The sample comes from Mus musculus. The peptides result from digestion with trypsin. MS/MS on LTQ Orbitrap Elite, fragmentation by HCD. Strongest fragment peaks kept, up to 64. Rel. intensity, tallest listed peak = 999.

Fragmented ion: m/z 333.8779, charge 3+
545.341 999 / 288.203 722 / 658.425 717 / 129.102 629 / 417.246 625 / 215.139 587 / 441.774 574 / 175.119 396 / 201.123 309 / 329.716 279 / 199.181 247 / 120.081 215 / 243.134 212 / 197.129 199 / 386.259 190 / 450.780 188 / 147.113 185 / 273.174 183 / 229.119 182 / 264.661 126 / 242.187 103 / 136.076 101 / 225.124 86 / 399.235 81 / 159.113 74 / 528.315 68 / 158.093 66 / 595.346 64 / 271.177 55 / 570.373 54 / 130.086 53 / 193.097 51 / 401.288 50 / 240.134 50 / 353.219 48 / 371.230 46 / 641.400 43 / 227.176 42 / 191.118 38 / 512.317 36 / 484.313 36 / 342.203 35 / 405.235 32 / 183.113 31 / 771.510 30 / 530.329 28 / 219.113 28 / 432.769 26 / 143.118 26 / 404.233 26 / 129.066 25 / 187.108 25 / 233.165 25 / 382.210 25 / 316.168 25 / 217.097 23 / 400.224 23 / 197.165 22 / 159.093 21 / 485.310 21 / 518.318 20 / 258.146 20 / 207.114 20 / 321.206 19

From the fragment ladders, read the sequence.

Precursor neutral mass is 998.612 Da (m/z 333.8779, charge state 3+).

y ladder as read from the C-terminus, with water plus a proton (19.018) as the base:
y1 175.119: +156.101 = R
y2 288.203: +113.084 = L/I
y3 417.246: +129.043 = E
y4 545.341: +128.095 = K
y5 658.425: +113.084 = L/I
y6 771.510: +113.085 = L/I
Delta mass, final y ion to intact peptide (MH+): 228.11 = a gap that could be D + L/I, or E + V, or M + P

Here is the b series, read from the N-terminus and starting from a proton (1.007):
b2 229.119: +228.112 = a gap that could be D + L/I, or E + V, or M + P
b3 342.203: +113.084 = L/I

Combined: {228.112}LLKELR. These steps give only the mass of each gap. L stands for leucine or isoleucine, which have the same mass.

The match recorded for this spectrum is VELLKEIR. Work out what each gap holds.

The gap of 228.112 is VE, calculated 228.111.
Total: 998.612 Da calculated, 998.612 Da from the precursor.

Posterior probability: 0.99
Assignments:
158.093 y1-17
175.119 y1
199.181 int LL-28
201.123 a2
215.139 int EL-28
225.124 int EL-18
227.176 int LL
229.119 b2
240.134 int KE-18
242.187 int LK
243.134 int EL
258.146 int KE
264.661 y4-17(2+)
271.177 y2-17
273.174 y4(2+)
288.203 y2
321.206 y5-17(2+)
329.716 y5(2+)
342.203 b3
353.219 int LKE-18
371.230 int LKE
386.259 y6(2+)
399.235 y3-18
417.246 y3
441.774 y7-18(2+)
450.780 y7(2+)
484.313 int ELLK
528.315 y4-17
545.341 y4
641.400 y5-17
658.425 y5
771.510 y6